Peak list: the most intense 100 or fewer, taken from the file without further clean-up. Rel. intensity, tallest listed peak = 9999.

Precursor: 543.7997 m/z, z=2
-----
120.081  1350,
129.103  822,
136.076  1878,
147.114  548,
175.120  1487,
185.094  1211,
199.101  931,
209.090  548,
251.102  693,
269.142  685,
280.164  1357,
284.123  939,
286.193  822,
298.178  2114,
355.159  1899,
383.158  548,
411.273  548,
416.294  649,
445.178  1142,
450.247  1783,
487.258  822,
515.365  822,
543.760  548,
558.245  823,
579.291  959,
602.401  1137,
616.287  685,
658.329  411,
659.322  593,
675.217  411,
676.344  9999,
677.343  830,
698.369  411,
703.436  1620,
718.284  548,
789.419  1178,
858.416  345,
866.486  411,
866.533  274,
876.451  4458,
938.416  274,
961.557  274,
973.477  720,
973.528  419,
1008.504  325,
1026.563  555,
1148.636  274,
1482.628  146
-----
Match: LPSLPEGAFR
Confidence: secure, 99%
Also possible: none close
Modified residues: none
Elemental formula: C50H79N13O14
Theoretical neutral mass: 1085.5869 Da
Precursor mass error: -1.9 ppm
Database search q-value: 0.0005
Protein: Immunoglobulin superfamily containing leucine-rich repeat protein (ISLR, G1TY46)
Protein positions: 62-71
Protein's organism: Oryctolagus cuniculus
Order not shown by the fragments: G7-F9
Peak annotations:
120.081: imm F
175.120: y1
185.094: int PS
280.164: b3-H2O
284.123: int PEG
298.178: b3
450.247: y4
487.258: y9^2+
579.291: y5
658.329: y6-H2O
659.322: y6-NH3
676.344: y6
677.343: y6 iso1
789.419: y7
876.451: y8

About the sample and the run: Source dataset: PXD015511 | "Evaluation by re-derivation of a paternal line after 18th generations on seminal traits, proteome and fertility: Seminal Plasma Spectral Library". The origin of the sample is Oryctolagus cuniculus. Conditions of this sample: strain: paternal line R; material: seminal plasma; extract: 1D SDS-PAGE gel slices, in-gel trypsin digest. Peptides were produced with trypsin as the protease. MS used: TripleTOF 5600.